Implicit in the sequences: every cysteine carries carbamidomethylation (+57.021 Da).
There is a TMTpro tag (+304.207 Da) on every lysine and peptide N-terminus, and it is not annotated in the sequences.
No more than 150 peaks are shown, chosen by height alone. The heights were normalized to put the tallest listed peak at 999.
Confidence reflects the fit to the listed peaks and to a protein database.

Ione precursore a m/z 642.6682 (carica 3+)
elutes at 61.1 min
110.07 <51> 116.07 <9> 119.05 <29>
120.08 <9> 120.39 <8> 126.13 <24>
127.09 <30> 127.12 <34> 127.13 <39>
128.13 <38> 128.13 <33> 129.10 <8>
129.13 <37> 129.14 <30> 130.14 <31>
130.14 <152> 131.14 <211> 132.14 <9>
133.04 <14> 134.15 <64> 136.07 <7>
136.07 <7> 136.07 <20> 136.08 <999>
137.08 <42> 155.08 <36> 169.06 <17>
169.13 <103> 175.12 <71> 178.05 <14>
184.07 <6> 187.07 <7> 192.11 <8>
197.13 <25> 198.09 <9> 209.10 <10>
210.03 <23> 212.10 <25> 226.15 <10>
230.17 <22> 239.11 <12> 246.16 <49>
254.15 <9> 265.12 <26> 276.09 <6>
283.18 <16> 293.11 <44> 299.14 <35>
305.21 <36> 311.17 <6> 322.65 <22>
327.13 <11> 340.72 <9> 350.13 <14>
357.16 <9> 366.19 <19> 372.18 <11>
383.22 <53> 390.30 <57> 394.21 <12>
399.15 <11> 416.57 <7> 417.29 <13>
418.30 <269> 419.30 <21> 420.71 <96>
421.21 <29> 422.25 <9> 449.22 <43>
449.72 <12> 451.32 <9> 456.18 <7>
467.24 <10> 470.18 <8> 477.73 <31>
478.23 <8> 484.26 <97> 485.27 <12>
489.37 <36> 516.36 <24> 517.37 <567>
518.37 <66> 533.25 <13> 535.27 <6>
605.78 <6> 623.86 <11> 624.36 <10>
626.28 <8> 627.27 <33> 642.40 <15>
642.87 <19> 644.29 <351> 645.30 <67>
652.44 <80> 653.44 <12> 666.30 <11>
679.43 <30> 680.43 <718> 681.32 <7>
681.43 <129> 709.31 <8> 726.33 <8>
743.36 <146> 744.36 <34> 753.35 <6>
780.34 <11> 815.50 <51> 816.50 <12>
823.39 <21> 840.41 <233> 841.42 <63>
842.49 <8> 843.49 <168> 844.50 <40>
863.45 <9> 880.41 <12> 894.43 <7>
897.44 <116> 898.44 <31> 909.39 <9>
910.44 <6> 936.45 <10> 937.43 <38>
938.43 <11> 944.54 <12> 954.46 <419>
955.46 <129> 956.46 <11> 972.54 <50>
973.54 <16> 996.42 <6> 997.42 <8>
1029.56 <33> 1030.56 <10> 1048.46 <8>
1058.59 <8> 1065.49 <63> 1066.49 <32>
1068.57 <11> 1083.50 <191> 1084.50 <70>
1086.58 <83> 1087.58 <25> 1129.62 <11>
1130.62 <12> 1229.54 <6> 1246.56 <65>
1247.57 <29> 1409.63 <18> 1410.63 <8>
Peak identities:
175.12,y1+
246.16,y2+
383.22,y3+
192.11,y3++
484.26,y4+
644.29,y5+
322.65,y5++
743.36,y6+
372.18,y6++
840.41,y7+
420.71,y7++
897.44,y8+
449.22,y8++
954.46,y9+
477.73,y9++
1083.50,y10+
1246.56,y11+
1409.63,y12+
418.30,b1+
517.37,b2+
680.43,b3+
843.49,b4+
972.54,b5+
1029.56,b6+
1086.58,b7+
366.19,y3-NH3+
467.24,y4-NH3+
626.28,y5-H2O+
627.27,y5-NH3+
726.33,y6-NH3+
823.39,y7-NH3+
880.41,y8-NH3+
936.45,y9-H2O+
937.43,y9-NH3+
1065.49,y10-H2O+
533.25,y10-H2O++
1229.54,y11-NH3+
1068.57,b7-H2O+
390.30,a1+
489.37,a2+
652.44,a3+
815.50,a4+
944.54,a5+
1058.59,a7+
127.09,int. GP-CO
155.08,int. GP
169.06,int. EG-H2O
169.13,int. PV-CO
187.07,int. EG
197.13,int. PV
209.10,int. HA
212.10,int. GGP
239.11,int. TH
254.15,int. GPV
265.12,int. YE-CO
293.11,int. YE
299.14,int. YY-CO
311.17,int. GGPV
327.13,int. YY
350.13,int. YEG
357.16,int. PVC
399.15,int. CTH
456.18,int. YYE
470.18,int. CTHA
666.30,int. PVCTHA
110.07,imm. H
133.04,imm. C(cam)
136.08,imm. Y
305.21,cleaved tag
126.13,reporter
127.12,reporter
127.13,reporter
128.13,reporter
128.13,reporter
129.13,reporter
129.14,reporter
130.14,reporter
130.14,reporter
131.14,reporter
132.14,reporter
134.15,reporter
137.08,imm. Y 13C
419.30,b1+ 13C
421.21,y7++ 13C
449.72,y8++ 13C
478.23,y9++ 13C
485.27,y4+ 13C
518.37,b2+ 13C
645.30,y5+ 13C
653.44,a3+ 13C
681.43,b3+ 13C
744.36,y6+ 13C
816.50,a4+ 13C
841.42,y7+ 13C
844.50,b4+ 13C
898.44,y8+ 13C
938.43,y9-NH3+ 13C
955.46,y9+ 13C
956.46,y9+ 13C2
973.54,b5+ 13C
1030.56,b6+ 13C
1066.49,y10-H2O+ 13C
1084.50,y10+ 13C
1087.58,b7+ 13C
1247.57,y11+ 13C
1410.63,y12+ 13C
ID: LVYYEGGPVCTHAR
Match probability: 99%
Calculated mass: 1924.9790 Da
Error: +2.0 ppm
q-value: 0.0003
Source protein: Ryanodine receptor 1 (Ryr1, E9PZQ0)
Neutral mass: 1924.983 Da

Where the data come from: Species listed for the study: Acyrthosiphon pisum and Mus musculus. Sample conditions: material: tissue membrane protein fraction (pooled TMT mix of six tissues); tmt channels: kidney, heart, brain, liver, brown adipose tissue, white adipose tissue (2 replicates each), tissue mixture; extract: SDC-ACE enriched de-palmitoylated peptides; method: TMTpro labelling, high pH RP fractionation, Orbitrap Exploris 480, HCD; fraction: high pH fraction 05. The peptides come from proteins digested with trypsin. Peptides were fragmented with HCD.